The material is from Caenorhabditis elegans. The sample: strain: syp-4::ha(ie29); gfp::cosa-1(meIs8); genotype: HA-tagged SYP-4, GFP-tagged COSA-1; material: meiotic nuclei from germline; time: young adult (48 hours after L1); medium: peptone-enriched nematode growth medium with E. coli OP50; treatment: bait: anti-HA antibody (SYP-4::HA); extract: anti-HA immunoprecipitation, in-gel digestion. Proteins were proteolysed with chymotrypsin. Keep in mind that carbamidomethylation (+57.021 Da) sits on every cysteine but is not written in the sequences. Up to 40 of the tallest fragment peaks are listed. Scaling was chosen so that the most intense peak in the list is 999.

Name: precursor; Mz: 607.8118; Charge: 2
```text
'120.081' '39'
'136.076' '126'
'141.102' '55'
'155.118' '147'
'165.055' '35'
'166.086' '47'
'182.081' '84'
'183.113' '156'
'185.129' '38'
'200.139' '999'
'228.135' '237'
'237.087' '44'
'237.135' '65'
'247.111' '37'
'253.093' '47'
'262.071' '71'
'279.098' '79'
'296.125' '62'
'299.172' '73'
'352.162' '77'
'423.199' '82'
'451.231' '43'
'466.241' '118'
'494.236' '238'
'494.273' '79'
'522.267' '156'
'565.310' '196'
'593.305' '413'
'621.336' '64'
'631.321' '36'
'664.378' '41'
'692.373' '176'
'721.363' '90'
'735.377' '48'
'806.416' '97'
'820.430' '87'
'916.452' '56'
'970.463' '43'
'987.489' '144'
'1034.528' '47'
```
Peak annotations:
* 136.08 = immonium Y
* 182.08 = y1
* 185.13 = IA internal
* 200.14 = a2
* 228.14 = b2
* 237.14 = HV internal
* 253.09 = DH internal
* 279.10 = y2-NH3
* 296.13 = y2
* 299.17 = b3
* 352.16 = DHV internal
* 423.20 = GLDH internal
* 451.23 = DHVV internal
* 631.32 = y5
* 721.36 = b7
* 820.43 = b8
* 916.45 = y8
* 970.46 = y9-NH3
* 987.49 = y9
Assignment: NIAGLDHVVNY
Confidence: 99%
PTMs: none
Formula: C54H83N15O17
Calculated monoisotopic mass: 1213.6091 Da
Explained intensity: 52%
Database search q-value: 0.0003
Species: Caenorhabditis elegans
Residues whose order the peaks leave open: N1-I2, G4-D6